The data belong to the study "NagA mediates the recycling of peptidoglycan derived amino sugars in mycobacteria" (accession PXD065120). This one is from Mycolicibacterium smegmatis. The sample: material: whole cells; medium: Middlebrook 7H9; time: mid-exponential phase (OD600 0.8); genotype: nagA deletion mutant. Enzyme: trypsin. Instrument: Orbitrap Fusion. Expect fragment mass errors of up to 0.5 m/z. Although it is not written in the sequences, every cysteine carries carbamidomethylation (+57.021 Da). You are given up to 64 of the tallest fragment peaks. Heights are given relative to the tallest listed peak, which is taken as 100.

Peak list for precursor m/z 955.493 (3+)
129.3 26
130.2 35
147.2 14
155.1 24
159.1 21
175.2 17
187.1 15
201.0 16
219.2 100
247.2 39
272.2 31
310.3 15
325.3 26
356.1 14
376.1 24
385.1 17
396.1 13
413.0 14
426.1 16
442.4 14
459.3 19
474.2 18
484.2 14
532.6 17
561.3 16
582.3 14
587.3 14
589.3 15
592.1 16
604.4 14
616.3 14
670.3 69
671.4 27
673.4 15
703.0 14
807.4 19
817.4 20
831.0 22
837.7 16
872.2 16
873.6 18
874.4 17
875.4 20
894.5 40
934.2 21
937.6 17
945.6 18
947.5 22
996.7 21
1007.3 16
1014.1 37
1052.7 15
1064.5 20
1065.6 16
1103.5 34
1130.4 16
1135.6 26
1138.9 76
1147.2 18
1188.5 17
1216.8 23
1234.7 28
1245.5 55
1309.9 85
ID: M(+15.99)VEGGVATIEDVDKAVVAGLSHPMGPLR (almost certain, 99%)
Modified residues: oxidation on M1
Matched intensity: 52%
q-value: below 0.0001
Taxon: Mycolicibacterium smegmatis
Residues the ladder does not order: M1-V2, I9-K14, A15-V16, G19-L20, P23-M24, P26-L27
Peak identities: 175.2 is y1, 219.2 is a2, 247.2 is b2, 376.1 is b3, 385.1 is y3, 442.4 is y4, 561.3 is a6, 589.3 is b6, 670.3 is y6, 671.4 is y6 isotope, 703.0 is y14++, 807.4 is y7, 894.5 is y8, 1052.7 is y20++, 1064.5 is y10, 1065.6 is y10 isotope, 1103.5 is y21++, 1135.6 is y11, 1138.9 is y22++, 1188.5 is y23++, 1216.8 is y24++, 1234.7 is y12, 1245.5 is y25++, 1309.9 is y26++